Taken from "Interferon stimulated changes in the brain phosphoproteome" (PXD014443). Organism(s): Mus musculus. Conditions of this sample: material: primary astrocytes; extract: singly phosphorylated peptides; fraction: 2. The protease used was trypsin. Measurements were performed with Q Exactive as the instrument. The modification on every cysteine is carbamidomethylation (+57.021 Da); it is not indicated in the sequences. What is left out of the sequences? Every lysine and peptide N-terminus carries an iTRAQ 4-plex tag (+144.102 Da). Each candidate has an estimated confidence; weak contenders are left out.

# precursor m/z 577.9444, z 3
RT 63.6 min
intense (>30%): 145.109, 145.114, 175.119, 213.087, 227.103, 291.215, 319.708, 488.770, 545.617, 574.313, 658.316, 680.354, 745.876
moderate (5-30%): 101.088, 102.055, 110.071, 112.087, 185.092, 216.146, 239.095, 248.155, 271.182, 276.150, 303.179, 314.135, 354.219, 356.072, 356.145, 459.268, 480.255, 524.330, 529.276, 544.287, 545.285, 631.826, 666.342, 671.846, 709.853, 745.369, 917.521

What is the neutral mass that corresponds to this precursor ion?
A neutral mass of 1730.811 Da follows from (m/z − 1.00728) × 3.

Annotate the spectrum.
145.109: cleaved tag | 175.119: y1 | 488.770: y9-98^2+ | 319.708: y5^2+ | 545.617: parent-98^3+ M+1 | 658.316: b5 | 303.179: b2 | 102.055: immonium E | 271.182: y4^2+ | 112.087: immonium R-17 | 356.145: int(PEE) | 314.135: int(SPE) | 354.219: y6-98^2+ | 529.276: b4 | 216.146: b1 | 709.853: y13-98^2+ | 545.285: parent-98^3+ | 524.330: y4-17 | 666.342: y12-98^2+

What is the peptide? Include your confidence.
1. ASPEEPGDS[+79.9663]PPLRR: 0.99

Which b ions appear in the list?
b1, b2, b4 and b5.